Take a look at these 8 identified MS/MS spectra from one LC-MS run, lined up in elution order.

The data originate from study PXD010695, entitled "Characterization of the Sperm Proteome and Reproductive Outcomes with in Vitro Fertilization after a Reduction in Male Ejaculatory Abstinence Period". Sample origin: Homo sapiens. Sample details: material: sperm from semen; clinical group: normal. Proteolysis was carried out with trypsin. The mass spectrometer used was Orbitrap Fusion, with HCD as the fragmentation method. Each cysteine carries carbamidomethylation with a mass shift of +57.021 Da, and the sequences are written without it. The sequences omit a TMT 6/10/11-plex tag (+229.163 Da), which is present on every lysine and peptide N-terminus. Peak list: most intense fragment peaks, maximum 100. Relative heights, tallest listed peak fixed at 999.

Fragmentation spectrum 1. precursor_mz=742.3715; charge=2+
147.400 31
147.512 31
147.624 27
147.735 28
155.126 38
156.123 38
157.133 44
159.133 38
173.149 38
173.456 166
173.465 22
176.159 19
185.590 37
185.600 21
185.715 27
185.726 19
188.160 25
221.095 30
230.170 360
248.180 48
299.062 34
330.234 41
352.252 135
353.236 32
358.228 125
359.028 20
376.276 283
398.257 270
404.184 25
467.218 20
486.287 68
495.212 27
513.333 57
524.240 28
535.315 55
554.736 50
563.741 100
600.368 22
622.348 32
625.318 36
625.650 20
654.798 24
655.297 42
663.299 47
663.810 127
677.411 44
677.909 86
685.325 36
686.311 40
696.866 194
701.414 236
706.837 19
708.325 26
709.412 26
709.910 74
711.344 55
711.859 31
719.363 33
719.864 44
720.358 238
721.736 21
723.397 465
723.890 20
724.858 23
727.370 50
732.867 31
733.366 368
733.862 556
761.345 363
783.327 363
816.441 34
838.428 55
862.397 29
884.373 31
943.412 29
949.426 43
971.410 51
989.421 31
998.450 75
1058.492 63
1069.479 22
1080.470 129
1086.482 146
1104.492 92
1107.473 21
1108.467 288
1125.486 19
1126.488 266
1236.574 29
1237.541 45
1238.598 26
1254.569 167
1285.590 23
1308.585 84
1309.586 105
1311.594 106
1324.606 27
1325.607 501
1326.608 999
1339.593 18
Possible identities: {"QQCDTSHK, carrying a sodium ion in place of a proton (+21.982 Da) at an undetermined site": "very likely, 90%"}
Assigned peaks: 733.86 precursor-NH3++, 733.37 precursor-H2O++, 783.33 b4, 230.17 tag ion, 1108.47 b7, 376.28 y1, 701.41 y4, 1080.47 a7, 358.23 b1, 998.45 y6, 486.29 b2, 513.33 y2, 838.43 y5, 971.41 b6, 554.74 b7++, 330.23 a1, 884.37 b5, 943.41 a6, 600.37 y3

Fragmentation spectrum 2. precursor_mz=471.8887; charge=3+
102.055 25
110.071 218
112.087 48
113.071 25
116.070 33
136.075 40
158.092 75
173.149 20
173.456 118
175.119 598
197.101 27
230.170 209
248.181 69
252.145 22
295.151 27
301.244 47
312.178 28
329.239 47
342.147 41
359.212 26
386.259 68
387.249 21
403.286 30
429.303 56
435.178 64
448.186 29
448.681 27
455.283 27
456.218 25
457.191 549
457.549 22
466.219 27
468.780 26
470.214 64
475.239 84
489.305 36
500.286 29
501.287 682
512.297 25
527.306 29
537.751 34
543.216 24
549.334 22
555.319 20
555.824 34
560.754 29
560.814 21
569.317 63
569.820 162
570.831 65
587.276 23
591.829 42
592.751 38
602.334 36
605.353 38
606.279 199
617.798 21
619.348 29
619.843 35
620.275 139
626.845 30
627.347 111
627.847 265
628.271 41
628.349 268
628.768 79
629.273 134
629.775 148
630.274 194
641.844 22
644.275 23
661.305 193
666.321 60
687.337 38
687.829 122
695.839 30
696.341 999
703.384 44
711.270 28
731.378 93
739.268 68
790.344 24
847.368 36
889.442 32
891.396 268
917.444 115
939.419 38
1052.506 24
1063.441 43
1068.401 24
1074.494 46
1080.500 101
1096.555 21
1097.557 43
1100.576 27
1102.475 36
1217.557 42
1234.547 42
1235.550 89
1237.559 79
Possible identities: {"VGDTEGEYHR with a sodium ion in place of a proton (+21.982 Da) (unlocalised)": "very likely, 90%"}
Assigned peaks: 501.29 b3, 175.12 y1, 457.19 y7++, 110.07 imm. H, 230.17 tag ion, 620.28 b9++, 731.38 b5, 475.24 y3, 158.09 y1-NH3, 386.26 b2, 112.09 imm. R-NH3, 301.24 a1, 329.24 b1, 1074.49 a8, 703.38 a5, 342.15 y5++, 136.08 imm. Y, 939.42 b7, 1102.48 b8, 602.33 b4, 448.19 y7-H2O++, 312.18 y2, 448.68 y7-NH3++, 466.22 precursor-NH3+++, 295.15 y2-NH3, 102.06 imm. E, 1068.40 y9-NH3, 543.22 y9++

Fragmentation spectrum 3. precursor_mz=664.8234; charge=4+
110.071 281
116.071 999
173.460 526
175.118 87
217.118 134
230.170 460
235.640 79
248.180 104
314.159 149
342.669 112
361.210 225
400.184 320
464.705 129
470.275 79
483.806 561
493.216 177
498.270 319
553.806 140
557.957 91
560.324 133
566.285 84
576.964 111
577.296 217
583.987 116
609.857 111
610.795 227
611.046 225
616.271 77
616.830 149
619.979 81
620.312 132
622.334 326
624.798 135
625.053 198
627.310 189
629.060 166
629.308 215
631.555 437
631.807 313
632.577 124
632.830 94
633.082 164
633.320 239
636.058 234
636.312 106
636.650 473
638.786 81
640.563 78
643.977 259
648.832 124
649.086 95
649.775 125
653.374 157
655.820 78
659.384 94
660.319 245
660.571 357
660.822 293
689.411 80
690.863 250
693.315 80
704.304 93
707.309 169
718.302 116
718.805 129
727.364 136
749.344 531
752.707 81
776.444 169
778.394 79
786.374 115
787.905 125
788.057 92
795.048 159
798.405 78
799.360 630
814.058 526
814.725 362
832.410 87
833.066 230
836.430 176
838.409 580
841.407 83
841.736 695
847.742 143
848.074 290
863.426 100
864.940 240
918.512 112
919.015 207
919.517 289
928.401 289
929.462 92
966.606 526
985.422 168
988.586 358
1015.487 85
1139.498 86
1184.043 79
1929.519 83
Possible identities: {"MHEGDEGPGHHHKPGLGEGTP with a sodium ion in place of a proton (+21.982 Da) (unlocalised)": "very likely, 90%"}
Assigned peaks: 116.07 y1, 799.36 b5, 749.34 y8, 814.06 b19+++, 636.65 b13+++, 230.17 tag ion, 660.57 precursor-NH3++++, 622.33 y10++, 400.18 b5++, 498.27 b2, 660.82 precursor-NH3++++ isotope, 848.07 b20+++ isotope, 928.40 b6, 110.07 imm. H, 690.86 y11++, 660.32 precursor-H2O++++, 864.94 y15++, 361.21 b1, 577.30 y15+++ isotope, 627.31 b3, 493.22 b7++, 836.43 y14++, 707.31 b11++, 985.42 b7, 795.05 b18+++, 314.16 b3++, 847.74 b20+++, 553.81 y9++, 217.12 y2, 620.31 y16+++ isotope, 464.71 b6++, 787.91 y13++, 342.67 b4++, 576.96 y15+++, 929.46 y16++, 557.96 y14+++, 1139.50 b9, 1015.49 y18++, 619.98 y16+++, 638.79 b10++, 470.28 a2

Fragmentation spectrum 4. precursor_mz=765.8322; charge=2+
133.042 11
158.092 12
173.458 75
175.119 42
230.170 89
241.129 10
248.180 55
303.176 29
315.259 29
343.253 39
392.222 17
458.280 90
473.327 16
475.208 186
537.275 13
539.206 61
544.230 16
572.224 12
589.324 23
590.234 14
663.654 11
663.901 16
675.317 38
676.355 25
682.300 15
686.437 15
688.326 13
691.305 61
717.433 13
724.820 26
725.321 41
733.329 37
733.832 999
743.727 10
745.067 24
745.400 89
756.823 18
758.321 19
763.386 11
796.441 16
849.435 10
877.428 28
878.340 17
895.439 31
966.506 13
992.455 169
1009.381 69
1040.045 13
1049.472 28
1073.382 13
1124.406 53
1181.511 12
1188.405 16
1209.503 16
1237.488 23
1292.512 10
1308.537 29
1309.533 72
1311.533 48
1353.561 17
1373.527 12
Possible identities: {"IDMSSNN(+0.98)GCM(+15.99)R": "near certain, 99%"}
Modifications: deamidation on N7 and oxidation on M10
Intensity explained: 69%
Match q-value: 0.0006
Order not fixed by the main ion series: none
Assigned peaks: 733.83 precursor-CH4SO++, 475.21 y4-CH4SO, 992.46 b7, 458.28 b2, 230.17 tag ion, 1009.38 y9-CH4SO, 539.21 y4, 1124.41 y10-CH4SO, 175.12 y1, 343.25 b1, 315.26 a1, 1049.47 b8, 877.43 b6, 676.36 b4, 589.32 b3, 756.82 precursor-H2O++, 878.34 y8-CH4SO, 1209.50 b9, 1188.41 y10, 590.23 y5-CH4SO, 1073.38 y9, 158.09 y1-NH3, 1181.51 a9, 763.39 b5, 133.04 imm. C(cam), 849.44 a6

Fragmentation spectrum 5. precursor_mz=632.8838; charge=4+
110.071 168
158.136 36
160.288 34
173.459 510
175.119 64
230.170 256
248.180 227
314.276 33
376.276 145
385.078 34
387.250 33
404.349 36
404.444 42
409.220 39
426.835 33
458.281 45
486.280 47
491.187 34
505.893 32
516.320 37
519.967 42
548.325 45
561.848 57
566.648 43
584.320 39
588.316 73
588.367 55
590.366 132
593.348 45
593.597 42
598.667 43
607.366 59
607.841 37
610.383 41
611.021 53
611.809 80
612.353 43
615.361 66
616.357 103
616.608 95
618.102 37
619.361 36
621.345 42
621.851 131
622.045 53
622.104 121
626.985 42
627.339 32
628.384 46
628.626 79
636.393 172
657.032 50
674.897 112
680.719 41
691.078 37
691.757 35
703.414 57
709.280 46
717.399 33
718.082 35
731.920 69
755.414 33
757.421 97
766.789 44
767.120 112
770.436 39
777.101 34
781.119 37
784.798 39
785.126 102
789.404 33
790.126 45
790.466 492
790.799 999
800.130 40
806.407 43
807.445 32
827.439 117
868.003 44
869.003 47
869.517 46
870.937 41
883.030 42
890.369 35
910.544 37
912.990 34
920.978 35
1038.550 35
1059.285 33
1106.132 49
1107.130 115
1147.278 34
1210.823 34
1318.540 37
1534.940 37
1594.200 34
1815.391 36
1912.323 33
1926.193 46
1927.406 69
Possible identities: {"VELHKNPEKEPYK at M+1": "near certain, 99%"}
Modifications: only the fixed ones
Intensity explained: 19%
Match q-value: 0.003
Order not fixed by the main ion series: V1-E2, L3-H4, P7-E8, P11-Y12
Assigned peaks: 230.17 tag ion, 636.39 y3, 110.07 imm. H, 376.28 y1, 590.37 b6++, 674.90 y7++, 731.92 y8++, 607.37 y9+++, 703.41 b8++, 561.85 y5++, 588.37 b9+++, 458.28 b2, 910.54 y9++, 619.36 y3-NH3, 718.08 b12+++

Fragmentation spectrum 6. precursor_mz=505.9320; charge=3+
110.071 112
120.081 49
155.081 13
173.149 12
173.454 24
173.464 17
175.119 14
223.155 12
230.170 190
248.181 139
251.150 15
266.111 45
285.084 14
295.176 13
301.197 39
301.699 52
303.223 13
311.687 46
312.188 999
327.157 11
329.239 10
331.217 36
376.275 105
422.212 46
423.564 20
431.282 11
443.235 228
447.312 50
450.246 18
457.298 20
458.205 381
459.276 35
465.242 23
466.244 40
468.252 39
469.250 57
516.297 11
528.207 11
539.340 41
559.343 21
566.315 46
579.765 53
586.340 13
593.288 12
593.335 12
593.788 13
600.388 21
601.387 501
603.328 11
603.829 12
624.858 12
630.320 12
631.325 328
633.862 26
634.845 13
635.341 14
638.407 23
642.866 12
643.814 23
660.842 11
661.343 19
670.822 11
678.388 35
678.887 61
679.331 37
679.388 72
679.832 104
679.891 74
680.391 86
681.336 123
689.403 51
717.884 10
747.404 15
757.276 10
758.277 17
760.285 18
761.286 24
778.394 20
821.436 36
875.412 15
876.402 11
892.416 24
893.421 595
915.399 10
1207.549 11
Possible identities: {"TQGDFDPGAK plus a sodium ion in place of a proton (+21.982 Da), site not determined": "very likely, 90%"}
Assigned peaks: 601.39 y4, 631.33 b4, 443.24 y6++, 230.17 tag ion, 376.28 y1, 447.31 y2, 120.08 imm. F, 301.20 y4++, 331.22 b1, 459.28 b2, 778.39 b5, 303.22 a1, 593.79 y9++ isotope, 593.29 y9++, 431.28 a2, 603.33 a4, 516.30 b3, 915.40 b6

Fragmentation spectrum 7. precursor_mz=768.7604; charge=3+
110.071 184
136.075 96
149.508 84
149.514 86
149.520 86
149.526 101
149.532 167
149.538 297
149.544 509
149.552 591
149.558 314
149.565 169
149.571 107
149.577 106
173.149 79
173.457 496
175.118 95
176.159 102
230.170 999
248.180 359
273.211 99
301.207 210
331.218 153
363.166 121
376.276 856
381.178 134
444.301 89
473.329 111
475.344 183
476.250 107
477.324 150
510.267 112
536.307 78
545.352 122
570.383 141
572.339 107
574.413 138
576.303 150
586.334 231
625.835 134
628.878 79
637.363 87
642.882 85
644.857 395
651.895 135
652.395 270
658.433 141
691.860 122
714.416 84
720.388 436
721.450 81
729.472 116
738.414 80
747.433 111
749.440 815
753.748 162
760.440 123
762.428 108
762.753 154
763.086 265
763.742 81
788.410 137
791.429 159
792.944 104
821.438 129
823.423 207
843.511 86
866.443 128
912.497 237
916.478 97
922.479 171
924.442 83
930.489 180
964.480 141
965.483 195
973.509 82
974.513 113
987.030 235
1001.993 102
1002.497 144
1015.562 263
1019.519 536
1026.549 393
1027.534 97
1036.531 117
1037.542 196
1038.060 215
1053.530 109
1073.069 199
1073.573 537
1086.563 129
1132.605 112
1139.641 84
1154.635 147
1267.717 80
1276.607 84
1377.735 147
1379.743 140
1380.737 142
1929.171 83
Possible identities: {"TLTLANGDRIPMAPSCK at M+1": "near certain, 99%"}
Modifications: only the fixed ones
Intensity explained: 35%
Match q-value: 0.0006
Order not fixed by the main ion series: G7-D8, P14-S15
Assigned peaks: 230.17 tag ion, 376.28 y1, 1019.52 y7, 720.39 y4, 644.86 y9++, 763.09 precursor-NH3+++ isotope, 1015.56 b8, 987.03 y16++, 586.33 b9++, 823.42 y13++, 930.49 y15++, 922.48 y6, 791.43 y5, 762.75 precursor-NH3+++, 331.22 b1, 1154.64 b9-NH3, 1002.50 y7-NH3, 658.43 b4, 545.35 b3, 729.47 b5, 1132.61 y8, 510.27 y7++, 762.43 precursor-H2O+++, 444.30 b2, 843.51 b6, 642.88 b10++, 1267.72 b10-NH3, 536.31 y2

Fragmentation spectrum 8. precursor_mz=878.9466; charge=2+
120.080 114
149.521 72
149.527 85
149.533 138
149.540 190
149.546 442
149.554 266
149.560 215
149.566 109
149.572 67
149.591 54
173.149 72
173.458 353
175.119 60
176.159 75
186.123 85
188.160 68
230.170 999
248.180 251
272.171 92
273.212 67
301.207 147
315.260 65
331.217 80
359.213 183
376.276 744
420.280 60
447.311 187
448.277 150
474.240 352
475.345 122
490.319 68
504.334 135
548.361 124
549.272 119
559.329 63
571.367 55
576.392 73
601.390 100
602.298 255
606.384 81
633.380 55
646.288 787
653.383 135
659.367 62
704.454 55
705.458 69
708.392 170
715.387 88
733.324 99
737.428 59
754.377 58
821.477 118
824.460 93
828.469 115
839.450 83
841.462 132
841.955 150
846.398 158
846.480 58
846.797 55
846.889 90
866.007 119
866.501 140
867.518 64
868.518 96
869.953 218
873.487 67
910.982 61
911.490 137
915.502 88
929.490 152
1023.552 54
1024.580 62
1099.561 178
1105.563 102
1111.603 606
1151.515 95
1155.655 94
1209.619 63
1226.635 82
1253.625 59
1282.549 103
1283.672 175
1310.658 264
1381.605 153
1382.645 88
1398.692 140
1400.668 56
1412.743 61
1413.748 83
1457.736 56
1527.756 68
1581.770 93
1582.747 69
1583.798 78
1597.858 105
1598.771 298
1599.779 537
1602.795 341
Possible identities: {"EDGN(+0.98)SISSMMVK": "near certain, 99%"}
Modifications: deamidation on N4
Intensity explained: 37%
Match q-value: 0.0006
Order not fixed by the main ion series: none
Assigned peaks: 230.17 tag ion, 646.29 b4, 376.28 y1, 1111.60 y8, 474.24 b2, 869.95 precursor-H2O++, 359.21 b1, 1283.67 y10, 846.40 b6, 1381.61 b11, 1398.69 y11, 911.49 y6, 475.35 y2, 1282.55 b10, 733.32 b5, 1151.52 b9, 824.46 y5, 1226.64 y9, 606.38 y3, 331.22 a1, 1209.62 y9-NH3, 1024.58 y7, 737.43 y4